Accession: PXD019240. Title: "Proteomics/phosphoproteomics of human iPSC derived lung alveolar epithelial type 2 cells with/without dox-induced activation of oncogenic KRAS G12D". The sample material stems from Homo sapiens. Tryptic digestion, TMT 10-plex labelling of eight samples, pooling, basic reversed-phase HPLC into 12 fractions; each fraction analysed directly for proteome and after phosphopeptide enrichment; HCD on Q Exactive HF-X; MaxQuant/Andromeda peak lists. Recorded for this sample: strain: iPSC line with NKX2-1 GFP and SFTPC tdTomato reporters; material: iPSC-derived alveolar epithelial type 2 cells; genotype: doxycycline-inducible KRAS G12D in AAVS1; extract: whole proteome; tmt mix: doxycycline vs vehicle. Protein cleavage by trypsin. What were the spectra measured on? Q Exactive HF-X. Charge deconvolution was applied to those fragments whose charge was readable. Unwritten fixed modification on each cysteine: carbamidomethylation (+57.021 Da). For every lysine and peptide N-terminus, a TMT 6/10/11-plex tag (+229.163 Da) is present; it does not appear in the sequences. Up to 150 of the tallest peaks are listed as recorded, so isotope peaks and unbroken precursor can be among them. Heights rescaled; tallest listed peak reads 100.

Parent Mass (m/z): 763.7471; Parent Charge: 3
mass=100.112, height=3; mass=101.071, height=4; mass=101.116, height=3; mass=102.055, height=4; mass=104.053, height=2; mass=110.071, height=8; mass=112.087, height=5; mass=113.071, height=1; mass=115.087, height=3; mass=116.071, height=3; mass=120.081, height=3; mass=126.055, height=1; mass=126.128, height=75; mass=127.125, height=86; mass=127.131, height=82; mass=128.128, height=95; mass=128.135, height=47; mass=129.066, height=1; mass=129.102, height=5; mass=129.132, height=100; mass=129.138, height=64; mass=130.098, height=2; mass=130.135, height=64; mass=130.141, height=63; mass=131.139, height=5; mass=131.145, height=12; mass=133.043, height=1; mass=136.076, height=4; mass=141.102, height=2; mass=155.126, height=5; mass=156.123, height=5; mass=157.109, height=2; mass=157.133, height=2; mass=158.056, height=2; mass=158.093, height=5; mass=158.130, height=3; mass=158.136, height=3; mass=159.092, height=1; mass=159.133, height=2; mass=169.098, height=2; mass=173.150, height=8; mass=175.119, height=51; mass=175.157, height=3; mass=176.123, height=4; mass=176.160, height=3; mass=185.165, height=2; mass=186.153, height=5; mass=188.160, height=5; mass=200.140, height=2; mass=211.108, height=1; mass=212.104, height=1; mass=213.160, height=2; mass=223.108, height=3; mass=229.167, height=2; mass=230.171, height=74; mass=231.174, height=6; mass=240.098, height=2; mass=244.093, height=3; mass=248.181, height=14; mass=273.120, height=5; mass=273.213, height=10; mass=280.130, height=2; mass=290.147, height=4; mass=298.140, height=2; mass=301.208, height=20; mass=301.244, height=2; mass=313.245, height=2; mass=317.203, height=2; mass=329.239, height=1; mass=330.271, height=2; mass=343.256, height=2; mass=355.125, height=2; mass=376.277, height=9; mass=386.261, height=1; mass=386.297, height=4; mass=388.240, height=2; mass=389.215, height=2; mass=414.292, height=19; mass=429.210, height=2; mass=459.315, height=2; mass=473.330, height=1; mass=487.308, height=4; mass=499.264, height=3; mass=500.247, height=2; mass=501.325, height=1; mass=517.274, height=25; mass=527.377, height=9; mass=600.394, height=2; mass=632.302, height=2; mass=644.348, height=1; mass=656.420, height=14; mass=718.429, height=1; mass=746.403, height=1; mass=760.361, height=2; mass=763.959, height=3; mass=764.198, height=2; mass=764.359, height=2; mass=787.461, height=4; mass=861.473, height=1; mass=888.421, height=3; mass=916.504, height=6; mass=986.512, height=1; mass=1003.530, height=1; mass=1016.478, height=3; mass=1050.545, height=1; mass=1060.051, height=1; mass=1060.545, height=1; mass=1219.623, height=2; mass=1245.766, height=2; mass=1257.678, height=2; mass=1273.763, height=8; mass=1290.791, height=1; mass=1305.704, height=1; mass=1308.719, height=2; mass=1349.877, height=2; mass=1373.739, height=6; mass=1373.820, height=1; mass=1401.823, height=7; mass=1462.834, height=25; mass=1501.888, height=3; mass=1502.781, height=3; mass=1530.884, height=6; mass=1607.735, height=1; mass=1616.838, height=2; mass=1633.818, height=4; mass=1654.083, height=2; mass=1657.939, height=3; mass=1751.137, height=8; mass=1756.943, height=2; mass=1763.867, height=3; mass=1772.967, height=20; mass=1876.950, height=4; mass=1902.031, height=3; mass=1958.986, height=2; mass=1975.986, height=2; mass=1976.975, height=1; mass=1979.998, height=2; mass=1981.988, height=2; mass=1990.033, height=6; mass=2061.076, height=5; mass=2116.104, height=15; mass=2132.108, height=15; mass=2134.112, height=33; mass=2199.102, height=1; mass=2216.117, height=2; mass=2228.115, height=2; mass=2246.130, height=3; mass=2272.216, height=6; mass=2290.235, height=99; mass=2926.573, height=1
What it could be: {"ALIEMEKQQQDQVDR": "99%"}
Modifications: only the fixed ones
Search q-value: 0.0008
Protein: Non-POU domain-containing octamer-binding protein (NONO, Q15233)
Position in protein: 273-287
Organism: Homo sapiens
Residues whose order the peaks leave open: none
Labelled peaks: 101.071 imm Q, 102.055 imm E, 104.053 imm M, 112.087 imm R-NH3, 126.128 tag reporter, 127.125 tag reporter, 127.131 tag reporter, 128.128 tag reporter, 128.135 tag reporter, 129.132 tag reporter, 129.138 tag reporter, 130.135 tag reporter, 130.141 tag reporter, 131.139 tag reporter, 131.145 tag reporter, 157.109 y1-H2O, 158.093 y1-NH3, 175.119 y1, 176.123 y1 isotope, 230.171 tag ion, 231.174 tag ion isotope, 273.120 y2-NH3, 273.213 a1, 290.147 y2, 301.208 b1, 386.297 a2, 389.215 y3, 414.292 b2, 499.264 y4-H2O, 500.247 y4-NH3, 517.274 y4, 527.377 b3, 632.302 y5, 656.420 b4, 760.361 y6, 787.461 b5, 888.421 y7, 916.504 b6, 986.512 y14-NH3 2+, 1016.478 y8, 1245.766 a7, 1273.763 b7, 1373.739 y9, 1373.820 a8, 1401.823 b8, 1502.781 y10, 1633.818 y11, 1657.939 b10, 1772.967 b11